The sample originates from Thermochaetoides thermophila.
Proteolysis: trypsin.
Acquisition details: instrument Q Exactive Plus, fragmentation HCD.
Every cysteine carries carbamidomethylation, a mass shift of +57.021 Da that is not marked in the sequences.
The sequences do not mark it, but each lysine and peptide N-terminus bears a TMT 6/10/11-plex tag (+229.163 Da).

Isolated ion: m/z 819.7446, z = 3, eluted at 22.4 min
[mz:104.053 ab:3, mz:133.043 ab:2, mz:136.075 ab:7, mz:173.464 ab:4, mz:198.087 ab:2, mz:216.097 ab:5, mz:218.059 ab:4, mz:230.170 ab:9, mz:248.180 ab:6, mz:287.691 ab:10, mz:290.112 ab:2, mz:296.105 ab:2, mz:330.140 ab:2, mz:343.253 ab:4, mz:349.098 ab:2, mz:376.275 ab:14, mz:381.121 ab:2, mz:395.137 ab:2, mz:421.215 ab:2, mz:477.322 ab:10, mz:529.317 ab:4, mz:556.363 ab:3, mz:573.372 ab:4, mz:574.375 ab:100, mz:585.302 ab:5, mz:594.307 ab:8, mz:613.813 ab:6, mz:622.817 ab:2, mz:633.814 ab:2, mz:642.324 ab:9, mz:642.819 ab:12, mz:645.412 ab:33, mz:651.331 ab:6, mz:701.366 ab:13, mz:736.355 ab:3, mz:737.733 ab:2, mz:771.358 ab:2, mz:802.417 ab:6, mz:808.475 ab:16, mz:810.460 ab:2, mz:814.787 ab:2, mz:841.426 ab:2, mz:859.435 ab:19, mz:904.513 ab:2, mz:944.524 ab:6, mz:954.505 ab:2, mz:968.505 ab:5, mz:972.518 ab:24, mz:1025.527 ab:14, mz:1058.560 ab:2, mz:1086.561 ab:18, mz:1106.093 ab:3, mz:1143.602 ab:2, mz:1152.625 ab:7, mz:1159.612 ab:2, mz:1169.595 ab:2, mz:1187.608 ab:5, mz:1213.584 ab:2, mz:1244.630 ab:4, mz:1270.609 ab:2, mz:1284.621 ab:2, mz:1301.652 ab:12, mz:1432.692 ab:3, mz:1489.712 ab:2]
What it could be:
1. IGEGDTGLNTGGMGCYAPTK [high, 99%]
Theoretical neutral mass: 2456.2081 Da; Error: +1.6 ppm; Cleavages seen: 17 of 19; Source protein: Putative bifunctional purine biosynthetic protein (CTHT_0070180, G0SHI9); Residues: 221-240
Annotated peaks: {"y1": 376.275, "y2": 477.322, "y3": 574.375, "y3(2+)": 287.691, "y4": 645.412, "y5": 808.475, "y6": 968.505, "y7": 1025.527, "y9": 1213.584, "y10": 1270.609, "b1": 343.253, "b3": 529.317, "b5": 701.366, "b6": 802.417, "b7": 859.435, "b8": 972.518, "b9": 1086.561, "b10": 1187.608, "b11": 1244.630, "b12": 1301.652, "b13": 1432.692, "b14": 1489.712, "y3-H2O": 556.363, "b7-H2O": 841.426, "b8-H2O": 954.505, "b10-H2O": 1169.595, "b12-NH3": 1284.621, "a8": 944.524, "a9": 1058.560, "a10": 1159.612, "internal NT-H2O": 198.087, "internal NT": 216.097, "internal GC": 218.059, "internal NTGG": 330.140, "internal MGC": 349.098, "internal GCY": 381.121, "internal CYA": 395.137, "imm(M)": 104.053, "imm(C(cam))": 133.043, "imm(Y)": 136.075, "whole tag": 230.170}